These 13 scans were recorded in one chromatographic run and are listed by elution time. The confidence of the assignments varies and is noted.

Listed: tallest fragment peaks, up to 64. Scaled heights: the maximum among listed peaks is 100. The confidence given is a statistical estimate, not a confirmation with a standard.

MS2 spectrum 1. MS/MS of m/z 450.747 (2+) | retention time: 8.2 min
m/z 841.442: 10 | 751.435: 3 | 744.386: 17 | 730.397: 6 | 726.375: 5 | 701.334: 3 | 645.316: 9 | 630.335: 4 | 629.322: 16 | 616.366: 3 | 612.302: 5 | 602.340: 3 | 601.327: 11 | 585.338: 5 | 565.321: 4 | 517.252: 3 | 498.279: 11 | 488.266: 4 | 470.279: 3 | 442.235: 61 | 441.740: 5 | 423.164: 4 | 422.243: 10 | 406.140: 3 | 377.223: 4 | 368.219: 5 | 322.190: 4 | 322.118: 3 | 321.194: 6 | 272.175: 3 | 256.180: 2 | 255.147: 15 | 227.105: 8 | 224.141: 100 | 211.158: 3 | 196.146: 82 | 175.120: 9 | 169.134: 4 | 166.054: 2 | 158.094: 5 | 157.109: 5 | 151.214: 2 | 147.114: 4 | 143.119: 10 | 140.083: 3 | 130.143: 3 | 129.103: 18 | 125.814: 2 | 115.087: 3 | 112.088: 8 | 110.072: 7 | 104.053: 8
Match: RVQNMPR (0.99)
Intensity explained: 36% | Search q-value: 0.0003 | Neutral mass: 899.479 Da | Order taken from the database: Q3-N4
Fragment assignments: 175.120 y1, 272.175 y2, 645.316 y5, 744.386 y6, 256.180 b2, 498.279 b4, 629.322 b5, 726.375 b6, 157.109 y1-H2O, 158.094 y1-NH3, 255.147 y2-NH3, 601.327 a5, 441.740 parent-H2O++, 442.235 parent-NH3++, 104.053 immonium M, 112.088 immonium R-NH3

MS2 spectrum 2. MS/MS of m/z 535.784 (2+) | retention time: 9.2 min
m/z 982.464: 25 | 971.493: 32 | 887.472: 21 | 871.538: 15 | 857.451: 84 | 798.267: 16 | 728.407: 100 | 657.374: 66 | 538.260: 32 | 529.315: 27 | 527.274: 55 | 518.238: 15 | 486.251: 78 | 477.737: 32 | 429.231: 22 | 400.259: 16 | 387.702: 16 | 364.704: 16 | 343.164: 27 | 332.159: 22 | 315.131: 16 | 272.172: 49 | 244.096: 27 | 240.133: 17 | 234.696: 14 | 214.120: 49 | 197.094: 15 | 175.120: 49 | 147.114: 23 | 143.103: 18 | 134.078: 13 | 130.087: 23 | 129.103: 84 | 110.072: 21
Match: VNEAQEKPR (0.99)
Intensity explained: 66% | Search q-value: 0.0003 | Neutral mass: 1069.553 Da | Order taken from the database: E6-K7
Fragment assignments: 175.120 y1, 272.172 y2, 529.315 y4, 657.374 y5, 728.407 y6, 364.704 y6++, 857.451 y7, 429.231 y7++, 971.493 y8, 486.251 y8++, 214.120 b2, 343.164 b3, 477.737 y8-NH3++, 197.094 b2-NH3, 527.274 parent-NH3++, 244.096 int(NE), 315.131 int(NEA)

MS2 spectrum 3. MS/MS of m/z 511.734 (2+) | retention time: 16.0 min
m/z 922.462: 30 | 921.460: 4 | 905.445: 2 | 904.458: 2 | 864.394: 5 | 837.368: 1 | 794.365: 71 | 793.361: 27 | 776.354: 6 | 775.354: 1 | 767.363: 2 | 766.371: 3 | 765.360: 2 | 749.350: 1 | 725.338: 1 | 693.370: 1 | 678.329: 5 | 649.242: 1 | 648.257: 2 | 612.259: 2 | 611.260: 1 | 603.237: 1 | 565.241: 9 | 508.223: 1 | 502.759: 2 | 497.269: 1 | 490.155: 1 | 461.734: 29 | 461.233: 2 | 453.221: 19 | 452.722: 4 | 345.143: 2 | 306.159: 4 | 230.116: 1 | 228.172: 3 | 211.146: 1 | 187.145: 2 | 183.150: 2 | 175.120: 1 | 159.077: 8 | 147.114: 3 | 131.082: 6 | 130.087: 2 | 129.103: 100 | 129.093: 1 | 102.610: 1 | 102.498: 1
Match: SAADLGSDMR (0.99)
Intensity explained: 19% | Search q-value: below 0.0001 | Neutral mass: 1021.453 Da | Order taken from the database: S1-A2, S7-D8
Fragment assignments: 175.120 y1, 306.159 y2, 508.223 y4, 565.241 y5, 678.329 y6, 793.361 y7, 864.394 y8, 159.077 b2, 230.116 b3, 345.143 b4, 775.354 y7-H2O, 131.082 a2

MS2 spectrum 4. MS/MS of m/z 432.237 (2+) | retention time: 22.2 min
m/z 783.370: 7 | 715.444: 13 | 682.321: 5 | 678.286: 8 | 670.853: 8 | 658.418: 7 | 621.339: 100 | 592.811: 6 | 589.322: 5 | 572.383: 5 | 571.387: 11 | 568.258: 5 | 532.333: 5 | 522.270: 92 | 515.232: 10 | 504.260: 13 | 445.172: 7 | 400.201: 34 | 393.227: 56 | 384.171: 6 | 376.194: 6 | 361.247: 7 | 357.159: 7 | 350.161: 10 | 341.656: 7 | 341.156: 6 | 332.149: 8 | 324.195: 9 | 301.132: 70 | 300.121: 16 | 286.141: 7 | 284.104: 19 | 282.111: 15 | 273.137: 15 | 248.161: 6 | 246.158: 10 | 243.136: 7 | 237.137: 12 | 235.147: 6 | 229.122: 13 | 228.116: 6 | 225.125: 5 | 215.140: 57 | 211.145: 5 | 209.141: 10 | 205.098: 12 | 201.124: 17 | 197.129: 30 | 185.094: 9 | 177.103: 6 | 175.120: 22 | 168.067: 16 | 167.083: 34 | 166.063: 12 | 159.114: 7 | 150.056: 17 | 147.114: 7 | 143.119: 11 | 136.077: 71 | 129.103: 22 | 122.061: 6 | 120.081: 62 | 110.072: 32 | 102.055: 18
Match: EIVEFAR (0.98)
Intensity explained: 39% | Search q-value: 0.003 | Neutral mass: 862.459 Da | Order taken from the database: E1-I2
Fragment assignments: 175.120 y1, 246.158 y2, 393.227 y3, 522.270 y4, 621.339 y5, 243.136 b2, 504.260 y4-H2O, 225.125 b2-H2O, 324.195 b3-H2O, 102.055 a1, 215.140 a2, 120.081 immonium F

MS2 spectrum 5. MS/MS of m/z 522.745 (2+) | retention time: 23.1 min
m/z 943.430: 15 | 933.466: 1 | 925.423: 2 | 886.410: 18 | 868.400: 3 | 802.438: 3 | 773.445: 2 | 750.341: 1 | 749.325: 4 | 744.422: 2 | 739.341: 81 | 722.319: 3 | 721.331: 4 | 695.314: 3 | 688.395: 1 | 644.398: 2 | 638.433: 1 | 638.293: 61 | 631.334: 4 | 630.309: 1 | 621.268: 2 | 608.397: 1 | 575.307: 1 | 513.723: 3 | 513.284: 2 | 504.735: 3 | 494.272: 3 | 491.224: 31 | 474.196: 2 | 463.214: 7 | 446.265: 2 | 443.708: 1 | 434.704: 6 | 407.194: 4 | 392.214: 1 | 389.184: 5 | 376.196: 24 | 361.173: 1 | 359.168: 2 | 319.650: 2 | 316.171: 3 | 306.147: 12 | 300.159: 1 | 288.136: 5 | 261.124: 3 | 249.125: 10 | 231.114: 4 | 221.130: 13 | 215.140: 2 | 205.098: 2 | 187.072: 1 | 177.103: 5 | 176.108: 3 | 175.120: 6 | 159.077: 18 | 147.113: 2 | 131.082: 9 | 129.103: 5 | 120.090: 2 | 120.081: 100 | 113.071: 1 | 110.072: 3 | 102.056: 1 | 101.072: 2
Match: TGFTFDSNR (0.99)
Intensity explained: 86% | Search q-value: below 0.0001 | Neutral mass: 1043.475 Da | Order taken from the database: S7-N8
Fragment assignments: 175.120 y1, 376.196 y3, 491.224 y4, 638.293 y5, 319.650 y5++, 739.341 y6, 886.410 y7, 443.708 y7++, 943.430 y8, 159.077 b2, 306.147 b3, 407.194 b4, 359.168 y3-NH3, 474.196 y4-NH3, 621.268 y5-NH3, 721.331 y6-H2O, 722.319 y6-NH3, 868.400 y7-H2O, 434.704 y7-H2O++, 925.423 y8-H2O, 463.214 y8-H2O++, 288.136 b3-H2O, 389.184 b4-H2O, 131.082 a2, 177.103 int(GF-CO), 205.098 int(GF), 221.130 int(FT-CO), 231.114 int(FT-H2O), 249.125 int(FT), 120.081 immonium F

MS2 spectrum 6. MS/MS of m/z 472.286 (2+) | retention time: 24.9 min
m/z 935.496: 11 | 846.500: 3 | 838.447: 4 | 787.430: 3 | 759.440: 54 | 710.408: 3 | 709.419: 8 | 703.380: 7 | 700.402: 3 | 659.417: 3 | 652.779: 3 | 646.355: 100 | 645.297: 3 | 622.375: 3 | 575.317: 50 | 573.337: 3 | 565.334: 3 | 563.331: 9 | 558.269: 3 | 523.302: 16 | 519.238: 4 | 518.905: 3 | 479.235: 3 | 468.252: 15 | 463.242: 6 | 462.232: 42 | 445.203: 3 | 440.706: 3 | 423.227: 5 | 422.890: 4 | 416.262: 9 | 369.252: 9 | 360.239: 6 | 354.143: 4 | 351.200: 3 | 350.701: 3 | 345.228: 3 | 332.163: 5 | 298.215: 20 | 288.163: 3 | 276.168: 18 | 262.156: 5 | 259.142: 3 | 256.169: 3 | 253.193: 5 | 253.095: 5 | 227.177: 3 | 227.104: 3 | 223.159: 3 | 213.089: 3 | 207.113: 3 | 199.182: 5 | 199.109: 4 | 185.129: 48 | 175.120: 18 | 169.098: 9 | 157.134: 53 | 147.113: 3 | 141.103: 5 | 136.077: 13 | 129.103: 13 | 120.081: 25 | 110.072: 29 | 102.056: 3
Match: ALIALGETR (0.99)
Intensity explained: 60% | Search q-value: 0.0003 | Neutral mass: 942.557 Da | Order taken from the database: A1-L2, G6-E7
Fragment assignments: 175.120 y1, 276.168 y2, 462.232 y4, 575.317 y5, 288.163 y5++, 646.355 y6, 759.440 y7, 185.129 b2, 298.215 b3, 369.252 b4, 259.142 y2-NH3, 445.203 y4-NH3, 157.134 a2, 199.182 int(LI-CO), 227.177 int(LI), 102.056 immonium E

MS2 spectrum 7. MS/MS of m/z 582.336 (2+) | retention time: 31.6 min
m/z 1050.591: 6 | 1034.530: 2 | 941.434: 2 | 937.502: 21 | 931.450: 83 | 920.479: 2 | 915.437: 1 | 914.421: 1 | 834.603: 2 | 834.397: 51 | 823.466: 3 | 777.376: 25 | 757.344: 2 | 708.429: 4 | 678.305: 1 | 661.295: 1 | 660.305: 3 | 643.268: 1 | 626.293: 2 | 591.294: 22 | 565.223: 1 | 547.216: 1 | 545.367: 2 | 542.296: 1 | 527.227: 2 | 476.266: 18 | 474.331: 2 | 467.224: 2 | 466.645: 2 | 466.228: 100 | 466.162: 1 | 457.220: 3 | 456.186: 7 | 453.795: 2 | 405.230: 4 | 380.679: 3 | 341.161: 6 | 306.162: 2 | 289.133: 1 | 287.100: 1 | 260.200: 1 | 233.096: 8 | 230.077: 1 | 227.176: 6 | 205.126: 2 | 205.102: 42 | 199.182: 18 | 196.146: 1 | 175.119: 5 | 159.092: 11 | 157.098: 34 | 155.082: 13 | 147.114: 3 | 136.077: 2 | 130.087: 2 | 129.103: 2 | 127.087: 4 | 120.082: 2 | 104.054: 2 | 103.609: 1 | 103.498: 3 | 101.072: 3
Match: ILNDYATLLK (0.90)
Intensity explained: 14% | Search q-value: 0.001 | Neutral mass: 1162.657 Da | Order taken from the database: T7-L8
Fragment assignments: 147.114 y1, 260.200 y2, 474.331 y4, 545.367 y5, 708.429 y6, 823.466 y7, 937.502 y8, 1050.591 y9, 227.176 b2, 129.103 y1-H2O, 130.087 y1-NH3, 920.479 y8-NH3, 199.182 a2, 136.077 immonium Y

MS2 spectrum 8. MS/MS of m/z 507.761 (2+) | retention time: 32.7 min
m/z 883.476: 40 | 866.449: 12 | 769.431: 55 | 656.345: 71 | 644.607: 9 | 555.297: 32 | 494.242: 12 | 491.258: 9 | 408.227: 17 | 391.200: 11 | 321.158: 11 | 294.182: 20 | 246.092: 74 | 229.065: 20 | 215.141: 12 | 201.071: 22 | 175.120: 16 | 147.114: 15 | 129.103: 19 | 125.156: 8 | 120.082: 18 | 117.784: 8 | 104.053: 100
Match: MNITFNFK (0.99)
Intensity explained: 84% | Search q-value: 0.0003 | Neutral mass: 1013.507 Da | Order taken from the database: none
Fragment assignments: 147.114 y1, 294.182 y2, 408.227 y3, 555.297 y4, 656.345 y5, 769.431 y6, 883.476 y7, 246.092 b2, 129.103 y1-H2O, 391.200 y3-NH3, 866.449 y7-NH3, 229.065 b2-NH3, 215.141 int(IT), 104.053 immonium M, 120.082 immonium F

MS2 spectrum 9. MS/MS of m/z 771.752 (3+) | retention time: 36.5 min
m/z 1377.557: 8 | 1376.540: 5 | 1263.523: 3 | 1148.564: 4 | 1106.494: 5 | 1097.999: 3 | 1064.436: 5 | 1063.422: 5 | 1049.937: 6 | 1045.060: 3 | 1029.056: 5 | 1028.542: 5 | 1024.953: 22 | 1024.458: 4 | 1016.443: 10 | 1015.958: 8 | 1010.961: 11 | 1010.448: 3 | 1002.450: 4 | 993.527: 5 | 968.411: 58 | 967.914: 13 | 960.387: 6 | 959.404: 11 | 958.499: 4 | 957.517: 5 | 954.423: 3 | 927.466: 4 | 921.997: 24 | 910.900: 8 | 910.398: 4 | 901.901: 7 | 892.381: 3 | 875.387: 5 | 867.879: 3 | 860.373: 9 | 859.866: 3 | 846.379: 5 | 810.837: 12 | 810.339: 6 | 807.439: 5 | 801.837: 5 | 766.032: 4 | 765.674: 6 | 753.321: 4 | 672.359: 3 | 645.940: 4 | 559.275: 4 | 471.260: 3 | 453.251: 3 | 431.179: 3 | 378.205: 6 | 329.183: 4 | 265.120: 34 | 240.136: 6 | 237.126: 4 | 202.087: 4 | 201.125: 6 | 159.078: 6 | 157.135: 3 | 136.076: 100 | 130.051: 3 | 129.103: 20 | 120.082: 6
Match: EKAAAPSGGLGLLGEKLQEAMSR (0.60); alternatively something else (0.40)
Neutral mass: 2312.234 Da
Fragment assignments: 1148.564 y10, 921.997 y18++, 957.517 y19++, 1028.542 y21++, 329.183 b3, 471.260 b5, 240.136 b2-H2O, 453.251 b5-H2O

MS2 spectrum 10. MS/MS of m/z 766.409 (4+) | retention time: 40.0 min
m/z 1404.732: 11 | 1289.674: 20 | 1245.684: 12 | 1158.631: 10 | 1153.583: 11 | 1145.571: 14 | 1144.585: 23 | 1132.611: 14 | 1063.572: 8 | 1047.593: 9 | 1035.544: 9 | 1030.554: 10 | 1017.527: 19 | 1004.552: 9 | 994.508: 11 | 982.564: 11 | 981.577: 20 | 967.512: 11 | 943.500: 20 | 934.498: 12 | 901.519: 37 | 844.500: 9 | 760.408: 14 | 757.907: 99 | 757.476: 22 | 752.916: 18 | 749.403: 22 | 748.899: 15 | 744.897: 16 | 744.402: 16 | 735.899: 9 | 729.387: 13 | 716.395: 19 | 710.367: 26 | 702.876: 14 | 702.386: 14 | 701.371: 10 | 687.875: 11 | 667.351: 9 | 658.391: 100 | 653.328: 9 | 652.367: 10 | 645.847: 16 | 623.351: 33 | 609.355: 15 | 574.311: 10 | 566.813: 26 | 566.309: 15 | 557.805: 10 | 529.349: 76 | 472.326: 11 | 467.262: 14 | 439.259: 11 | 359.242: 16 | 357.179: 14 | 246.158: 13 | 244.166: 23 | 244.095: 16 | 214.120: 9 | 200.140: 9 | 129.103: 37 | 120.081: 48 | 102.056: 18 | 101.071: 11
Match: VNASIKPSALFSQAKPMDFEGSVEGILAR (0.90)
Intensity explained: 39% | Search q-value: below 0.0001 | Neutral mass: 3061.607 Da | Order taken from the database: V1-N2, A3-I5, K6-L10, F11-D18, A28-R29
Fragment assignments: 246.158 y2, 359.242 y3, 472.326 y4, 529.349 y5, 658.391 y6, 844.500 y8, 901.519 y9, 1030.554 y10, 1289.674 y24++, 214.120 b2, 981.577 b10, 943.500 b18++, 1153.583 b22++, 467.262 b5-H2O, 934.498 b18-H2O++, 1144.585 b22-H2O++, 101.071 immonium Q, 102.056 immonium E, 120.081 immonium F

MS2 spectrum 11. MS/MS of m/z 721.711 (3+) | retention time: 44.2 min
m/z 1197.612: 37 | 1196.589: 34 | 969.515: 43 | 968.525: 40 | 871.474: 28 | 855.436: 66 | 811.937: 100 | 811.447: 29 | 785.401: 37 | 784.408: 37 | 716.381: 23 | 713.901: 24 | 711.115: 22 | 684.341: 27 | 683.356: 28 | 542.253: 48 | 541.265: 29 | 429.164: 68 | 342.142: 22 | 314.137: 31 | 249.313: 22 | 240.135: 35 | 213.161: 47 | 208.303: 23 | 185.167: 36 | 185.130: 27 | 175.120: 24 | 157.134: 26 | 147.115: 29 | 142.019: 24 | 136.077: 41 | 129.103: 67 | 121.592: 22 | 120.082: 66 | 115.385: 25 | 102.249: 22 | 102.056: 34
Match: SPEDLPAASVDLLATELEHR (0.90)
Intensity explained: 35% | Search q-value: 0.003 | Neutral mass: 2162.111 Da | Order taken from the database: S1-E3, P6-L12, E16-H19
Fragment assignments: 175.120 y1, 683.356 y5, 784.408 y6, 855.436 y7, 968.525 y8, 811.447 y15++, 314.137 b3, 429.164 b4, 542.253 b5, 240.135 int(PAA), 541.265 int(PAASVD), 102.056 immonium E

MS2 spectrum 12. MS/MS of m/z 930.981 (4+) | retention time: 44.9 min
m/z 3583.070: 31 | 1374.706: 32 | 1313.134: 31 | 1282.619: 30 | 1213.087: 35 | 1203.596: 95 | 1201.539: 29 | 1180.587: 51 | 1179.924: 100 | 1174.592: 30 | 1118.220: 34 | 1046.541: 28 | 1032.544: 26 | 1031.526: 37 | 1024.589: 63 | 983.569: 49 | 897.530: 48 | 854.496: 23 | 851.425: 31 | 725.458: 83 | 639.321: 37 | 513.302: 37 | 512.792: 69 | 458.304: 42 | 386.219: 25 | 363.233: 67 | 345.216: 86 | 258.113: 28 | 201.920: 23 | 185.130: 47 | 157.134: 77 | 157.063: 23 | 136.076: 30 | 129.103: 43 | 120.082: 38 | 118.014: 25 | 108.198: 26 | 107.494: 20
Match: LAGEFLADIEKETVDFRPNYDNSLEEPAVLPTK (0.60); alternatively something else (0.40)
Neutral mass: 3719.895 Da
Fragment assignments: 345.216 y3, 458.304 y4, 725.458 y7, 363.233 y7++, 854.496 y8, 185.130 b2, 1313.134 b23++, 129.103 y1-H2O, 1203.596 b21-H2O++, 157.134 a2, 120.082 immonium F, 136.076 immonium Y

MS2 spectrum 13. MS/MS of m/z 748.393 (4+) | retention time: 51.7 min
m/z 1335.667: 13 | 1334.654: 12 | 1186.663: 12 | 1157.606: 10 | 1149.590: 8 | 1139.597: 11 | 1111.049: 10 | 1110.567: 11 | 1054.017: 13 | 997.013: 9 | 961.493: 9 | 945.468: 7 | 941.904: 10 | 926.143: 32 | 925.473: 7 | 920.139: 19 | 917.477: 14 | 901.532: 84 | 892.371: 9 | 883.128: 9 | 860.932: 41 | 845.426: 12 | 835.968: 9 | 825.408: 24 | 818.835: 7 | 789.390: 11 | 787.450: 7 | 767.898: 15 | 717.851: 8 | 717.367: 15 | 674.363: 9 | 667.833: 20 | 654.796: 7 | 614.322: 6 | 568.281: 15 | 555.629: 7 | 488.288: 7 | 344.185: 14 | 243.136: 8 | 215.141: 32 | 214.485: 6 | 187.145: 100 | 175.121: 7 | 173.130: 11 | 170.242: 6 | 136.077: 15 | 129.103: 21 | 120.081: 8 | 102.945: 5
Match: TIELGEKLDASIADTVANTMKDWAIER (0.99)
Intensity explained: 59% | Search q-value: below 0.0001 | Neutral mass: 2989.543 Da | Order taken from the database: T1-I2, G5-K7, D9-S11, A17-N18, T19-M20, A24-E26
Fragment assignments: 175.121 y1, 488.288 y4, 674.363 y5, 789.390 y6, 917.477 y7, 1149.590 y9, 1334.654 y11, 667.833 y11++, 717.367 y12++, 767.898 y13++, 825.408 y14++, 860.932 y15++, 1054.017 y19++, 1110.567 y20++, 845.426 y23+++, 883.128 y24+++, 926.143 y25+++, 215.141 b2, 344.185 b3, 1157.606 b11, 1139.597 b11-H2O, 1335.667 b25-NH3++, 187.145 a2, 243.136 int(IE)

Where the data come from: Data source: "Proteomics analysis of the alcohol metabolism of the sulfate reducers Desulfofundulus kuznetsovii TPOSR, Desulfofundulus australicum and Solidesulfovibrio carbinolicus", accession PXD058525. Sample conditions: material: cells; genotype: wild type; treatment: electron donor: methanol; dose: 20 mM; medium: sulfate basal medium with cobalt and vitamin B12; time: mid-exponential phase. Proteolysis: trypsin. Instrument = Orbitrap Exploris 480; fragmentation = HCD.